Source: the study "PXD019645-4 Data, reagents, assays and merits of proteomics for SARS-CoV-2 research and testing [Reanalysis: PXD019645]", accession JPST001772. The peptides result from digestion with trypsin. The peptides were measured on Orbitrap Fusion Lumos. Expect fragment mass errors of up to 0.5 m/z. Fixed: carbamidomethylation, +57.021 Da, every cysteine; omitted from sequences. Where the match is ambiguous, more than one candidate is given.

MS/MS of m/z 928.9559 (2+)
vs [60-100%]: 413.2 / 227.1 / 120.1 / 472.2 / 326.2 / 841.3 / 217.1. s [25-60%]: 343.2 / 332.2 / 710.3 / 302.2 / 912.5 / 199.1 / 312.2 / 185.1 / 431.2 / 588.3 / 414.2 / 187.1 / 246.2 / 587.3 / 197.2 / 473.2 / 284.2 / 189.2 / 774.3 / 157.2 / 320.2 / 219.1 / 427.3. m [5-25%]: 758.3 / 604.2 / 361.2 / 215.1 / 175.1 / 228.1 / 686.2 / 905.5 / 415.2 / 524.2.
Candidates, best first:
* ALFATETFAMGINM[+15.9949]PAR (prob. 65%)
* ALFATETFAM[+15.9949]GINMPAR (prob. 30%)
The peaks do not settle the modification site.
Neutral mass: 1855.897 Da
Peak identities, taking the likeliest candidate: 175.1 y1+, 246.2 y2+, 343.2 y3+, 604.2 y5+, 774.3 y7+, 905.5 y8+, 185.1 b2+, 332.2 b3+, 472.2 y4-H2O+, 157.2 a2+ or y1-H2O+, 120.1 Imm-F, 473.2 y4-H2O+ iso1